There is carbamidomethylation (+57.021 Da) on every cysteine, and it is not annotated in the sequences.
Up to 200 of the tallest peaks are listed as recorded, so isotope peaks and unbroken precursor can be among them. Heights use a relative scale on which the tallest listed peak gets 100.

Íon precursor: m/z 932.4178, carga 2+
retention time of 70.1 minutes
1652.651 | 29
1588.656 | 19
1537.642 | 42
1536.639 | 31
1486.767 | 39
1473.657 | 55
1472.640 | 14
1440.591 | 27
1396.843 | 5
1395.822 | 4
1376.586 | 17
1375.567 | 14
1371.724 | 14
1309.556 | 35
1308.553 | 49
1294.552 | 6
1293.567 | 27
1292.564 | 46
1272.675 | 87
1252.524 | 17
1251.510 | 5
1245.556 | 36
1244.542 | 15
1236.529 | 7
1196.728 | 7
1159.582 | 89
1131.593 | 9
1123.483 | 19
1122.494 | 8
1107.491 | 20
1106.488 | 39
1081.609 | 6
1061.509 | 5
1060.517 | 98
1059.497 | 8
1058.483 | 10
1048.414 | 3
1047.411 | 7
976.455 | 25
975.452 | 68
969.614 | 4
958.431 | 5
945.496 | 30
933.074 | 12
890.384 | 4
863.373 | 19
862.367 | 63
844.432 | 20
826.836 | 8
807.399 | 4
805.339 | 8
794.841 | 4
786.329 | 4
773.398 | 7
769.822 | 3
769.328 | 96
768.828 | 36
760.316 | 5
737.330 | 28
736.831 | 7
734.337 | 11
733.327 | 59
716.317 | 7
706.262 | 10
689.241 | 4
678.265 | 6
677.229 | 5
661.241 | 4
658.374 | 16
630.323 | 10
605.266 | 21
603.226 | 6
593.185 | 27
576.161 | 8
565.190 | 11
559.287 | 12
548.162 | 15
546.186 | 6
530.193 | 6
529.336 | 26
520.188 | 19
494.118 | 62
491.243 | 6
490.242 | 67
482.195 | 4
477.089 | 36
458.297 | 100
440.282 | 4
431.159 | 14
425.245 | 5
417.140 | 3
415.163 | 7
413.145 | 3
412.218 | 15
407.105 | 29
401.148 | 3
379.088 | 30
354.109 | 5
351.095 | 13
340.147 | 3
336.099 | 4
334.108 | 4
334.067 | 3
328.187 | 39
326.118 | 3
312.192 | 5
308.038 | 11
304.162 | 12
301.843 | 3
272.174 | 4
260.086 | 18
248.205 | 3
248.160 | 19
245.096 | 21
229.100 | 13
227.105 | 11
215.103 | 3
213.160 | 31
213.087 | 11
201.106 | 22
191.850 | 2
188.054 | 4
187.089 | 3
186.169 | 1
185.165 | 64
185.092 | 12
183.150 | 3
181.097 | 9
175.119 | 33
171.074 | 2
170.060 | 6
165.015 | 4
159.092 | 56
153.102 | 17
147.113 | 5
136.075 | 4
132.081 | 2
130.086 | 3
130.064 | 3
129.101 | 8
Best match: IVDPM(ox)GEMLEQDWER
Estimated probability: 65%
Other candidates: IVDPMGEM(ox)LEQDWER, 35%
Source protein: Phosphoacetylglucosamine mutase (SMACR_05188, A0A8S8ZSI7) | Taxon: Sordaria macrospora
Fragment ions (first sequence): imm(W) = 159.092 | y1 = 175.119 | a2 = 185.165 | a2 M+1 = 186.169 | b2 = 213.160 | y2 = 304.162 | b3 = 328.187 | int M(ox)GE = 334.108 | int DWE-H2O = 413.145 | b4 = 425.245 | int DWE = 431.159 | y3 = 490.242 | y3 M+1 = 491.243 | y4 = 605.266 | y5 = 733.327 | y12-CH4SO++ = 736.831 | y12-NH3++ = 760.316 | y12++ = 768.828 | y6 = 862.367 | y6 M+1 = 863.373 | y7-NH3 = 958.431 | y7 = 975.452 | y7 M+1 = 976.455 | y8 = 1106.488 | y8 M+1 = 1107.491 | y10 = 1292.564 | y10 M+1 = 1293.567 | y12-CH4SO = 1472.640 | y12 = 1536.639 | y12 M+1 = 1537.642

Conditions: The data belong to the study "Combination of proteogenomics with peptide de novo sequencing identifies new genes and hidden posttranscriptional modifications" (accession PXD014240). The sample was taken from Sordaria macrospora. Proteolytic enzyme: trypsin.